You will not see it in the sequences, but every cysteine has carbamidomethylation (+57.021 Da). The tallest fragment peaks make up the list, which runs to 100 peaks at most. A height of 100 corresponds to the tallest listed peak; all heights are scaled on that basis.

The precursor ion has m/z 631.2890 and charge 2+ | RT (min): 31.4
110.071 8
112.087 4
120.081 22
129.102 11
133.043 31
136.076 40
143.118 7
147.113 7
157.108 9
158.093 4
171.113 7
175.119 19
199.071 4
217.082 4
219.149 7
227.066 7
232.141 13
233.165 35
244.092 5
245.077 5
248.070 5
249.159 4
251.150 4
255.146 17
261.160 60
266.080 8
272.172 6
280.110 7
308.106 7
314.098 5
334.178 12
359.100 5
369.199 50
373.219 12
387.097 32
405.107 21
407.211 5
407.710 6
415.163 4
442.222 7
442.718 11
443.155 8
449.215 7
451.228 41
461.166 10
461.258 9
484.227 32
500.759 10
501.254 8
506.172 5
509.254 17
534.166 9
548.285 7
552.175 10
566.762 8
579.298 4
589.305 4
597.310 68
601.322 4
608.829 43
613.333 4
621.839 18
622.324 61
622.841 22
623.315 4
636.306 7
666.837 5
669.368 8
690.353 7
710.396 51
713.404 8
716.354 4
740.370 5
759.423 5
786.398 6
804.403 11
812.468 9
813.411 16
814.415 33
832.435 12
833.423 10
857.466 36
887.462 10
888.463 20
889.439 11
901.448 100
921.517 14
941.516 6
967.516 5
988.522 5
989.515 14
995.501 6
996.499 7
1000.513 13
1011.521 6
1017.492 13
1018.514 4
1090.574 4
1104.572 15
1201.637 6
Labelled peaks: 175.12 -> y1, 232.14 -> y2, 369.20 -> y3, 484.23 -> y4, 597.31 -> y5, 710.40 -> y6, 857.47 -> y7, 1017.49 -> y8, 509.25 -> y8++, 566.76 -> y9++, 245.08 -> b2, 405.11 -> b3, 552.18 -> b4, 157.11 -> y1-H2O, 158.09 -> y1-NH3, 579.30 -> y5-H2O, 227.07 -> b2-H2O, 387.10 -> b3-H2O, 534.17 -> b4-H2O, 217.08 -> a2, 110.07 -> imm(H), 112.09 -> imm(R-NH3), 120.08 -> imm(F), 133.04 -> imm(C(cam))
Best hit: EDCFILDHGR
Confidence in the match: very strong
Other contenders: none found
Modified residues: only the fixed ones; Molecular formula: C53H80N16O18S; Calculated monoisotopic mass: 1260.5557 Da; Error: +6.1 ppm; Organism: Mus musculus; Observed mass: 1260.563 Da; Residues the ladder does not order: none

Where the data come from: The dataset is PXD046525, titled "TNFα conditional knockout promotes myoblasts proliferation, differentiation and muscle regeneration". Biological source: Mus musculus. Experimental condition: material: primary myoblasts; genotype: floxed control (Tnf flox); time: 2 days differentiation; extract: cytoplasmic protein fraction. enzyme=trypsin. Mass spectrometer Orbitrap Exploris 480, fragmentation HCD.